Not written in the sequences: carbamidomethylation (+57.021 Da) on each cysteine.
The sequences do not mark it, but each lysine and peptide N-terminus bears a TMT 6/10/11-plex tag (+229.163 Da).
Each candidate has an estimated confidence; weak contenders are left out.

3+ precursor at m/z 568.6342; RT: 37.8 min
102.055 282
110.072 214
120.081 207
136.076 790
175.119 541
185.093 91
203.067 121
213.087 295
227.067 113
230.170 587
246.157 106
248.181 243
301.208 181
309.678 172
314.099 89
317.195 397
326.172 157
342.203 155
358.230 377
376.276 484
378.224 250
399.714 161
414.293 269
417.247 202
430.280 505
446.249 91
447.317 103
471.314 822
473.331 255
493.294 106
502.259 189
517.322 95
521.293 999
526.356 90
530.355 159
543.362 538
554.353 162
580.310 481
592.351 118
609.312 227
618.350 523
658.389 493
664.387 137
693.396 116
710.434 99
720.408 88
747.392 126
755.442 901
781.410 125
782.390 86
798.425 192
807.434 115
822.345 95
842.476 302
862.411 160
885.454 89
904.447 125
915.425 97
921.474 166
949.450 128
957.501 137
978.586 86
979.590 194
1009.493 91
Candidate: AIGM[Oxidation]EDSPDLLAAR
Reliability: high
PTMs: oxidation on M4
Calculated mass: 1702.8763 Da
Precursor mass error: +2.6 ppm
Explained intensity: 50%
Backbone bonds with an ion: 13 of 13
Protein match: Asparagine synthetase [glutamine-hydrolyzing] (Asns, P49088)
Residues: 287-300
Organism: Rattus norvegicus
Neutral mass: 1702.881 Da
Termini: one end was not made by the enzyme
Residues whose order the peaks leave open: none
Peak assignments:
- y1, 175.119
- y2, 246.157
- y3, 317.195
- y4, 430.280
- y5, 543.362
- y6, 658.389
- y7, 755.442
- y7++, 378.224
- y8, 842.476
- y9, 957.501
- b1, 301.208
- b2, 414.293
- b3, 471.314
- b4, 618.350
- b5, 747.392
- b6, 862.411
- b7, 949.450
- b4-CH4SO, 554.353
- b6-CH4SO, 798.425
- b7-CH4SO, 885.454
- internal PDL, 326.172
- internal DLL, 342.203
- imm. E, 102.055
- whole tag, 230.170

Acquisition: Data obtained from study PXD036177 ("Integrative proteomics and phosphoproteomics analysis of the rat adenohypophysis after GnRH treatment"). The sample material stems from Rattus norvegicus. Sample conditions: material: adenohypophysis; multiplexed conditions: negative control and GnRH (gonadorelin) treated. The enzyme used for digestion was trypsin. Setup: Q Exactive HF, HCD.